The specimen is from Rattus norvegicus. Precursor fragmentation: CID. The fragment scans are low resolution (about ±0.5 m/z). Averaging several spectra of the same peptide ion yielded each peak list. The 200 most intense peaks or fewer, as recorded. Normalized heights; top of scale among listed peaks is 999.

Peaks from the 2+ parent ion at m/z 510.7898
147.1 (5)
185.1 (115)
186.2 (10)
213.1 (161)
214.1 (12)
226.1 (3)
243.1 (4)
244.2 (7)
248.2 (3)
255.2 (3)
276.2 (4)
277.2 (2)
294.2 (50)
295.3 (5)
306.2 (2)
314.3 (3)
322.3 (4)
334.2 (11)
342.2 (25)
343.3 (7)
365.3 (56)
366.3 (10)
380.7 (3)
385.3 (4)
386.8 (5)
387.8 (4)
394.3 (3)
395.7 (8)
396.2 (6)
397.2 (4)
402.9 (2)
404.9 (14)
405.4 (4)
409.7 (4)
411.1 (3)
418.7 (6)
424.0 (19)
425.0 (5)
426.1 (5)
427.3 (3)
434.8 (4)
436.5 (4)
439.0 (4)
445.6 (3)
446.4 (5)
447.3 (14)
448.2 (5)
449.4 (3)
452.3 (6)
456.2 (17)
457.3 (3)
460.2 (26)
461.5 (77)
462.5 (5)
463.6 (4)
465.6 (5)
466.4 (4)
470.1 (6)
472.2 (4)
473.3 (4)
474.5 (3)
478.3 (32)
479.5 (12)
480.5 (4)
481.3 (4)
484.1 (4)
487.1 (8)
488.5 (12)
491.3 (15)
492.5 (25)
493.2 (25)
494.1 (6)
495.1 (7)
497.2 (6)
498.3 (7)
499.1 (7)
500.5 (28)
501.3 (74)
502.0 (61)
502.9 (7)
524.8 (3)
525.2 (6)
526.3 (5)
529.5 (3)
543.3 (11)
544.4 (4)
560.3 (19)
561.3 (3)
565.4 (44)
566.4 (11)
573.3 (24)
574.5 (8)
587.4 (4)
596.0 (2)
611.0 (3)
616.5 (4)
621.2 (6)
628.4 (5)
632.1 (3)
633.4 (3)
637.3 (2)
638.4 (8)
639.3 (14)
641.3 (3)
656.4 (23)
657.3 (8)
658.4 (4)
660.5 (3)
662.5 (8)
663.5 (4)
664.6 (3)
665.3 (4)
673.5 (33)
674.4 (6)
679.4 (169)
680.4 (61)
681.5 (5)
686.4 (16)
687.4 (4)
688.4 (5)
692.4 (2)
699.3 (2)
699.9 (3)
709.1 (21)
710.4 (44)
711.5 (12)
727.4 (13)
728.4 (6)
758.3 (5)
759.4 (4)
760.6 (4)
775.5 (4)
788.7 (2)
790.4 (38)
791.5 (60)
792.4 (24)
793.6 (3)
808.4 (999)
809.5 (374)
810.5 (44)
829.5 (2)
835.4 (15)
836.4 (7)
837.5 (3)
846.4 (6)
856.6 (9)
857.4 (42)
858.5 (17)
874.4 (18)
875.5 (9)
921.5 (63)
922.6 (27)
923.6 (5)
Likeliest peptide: VLENSLAFK 0.99
Molecular formula: C47H77N11O14
Share of listed intensity explained: 66%
Bond coverage: 7 of 8
Stretches of unproven order: F8-K9
Peak labels: 185.1 = a2, 213.1 = b2, 294.2 = y2, 342.2 = b3, 365.3 = y3, 366.3 = y3 isotope, 478.3 = y4, 565.4 = y5, 566.4 = y5 isotope, 656.4 = b6, 657.3 = b6 isotope, 679.4 = y6, 680.4 = y6 isotope, 710.4 = b7-NH3, 711.5 = b7-NH3 isotope, 790.4 = y7-H2O, 808.4 = y7, 809.5 = y7 isotope, 857.4 = b8-NH3, 858.5 = b8-NH3 isotope, 921.5 = y8, 922.6 = y8 isotope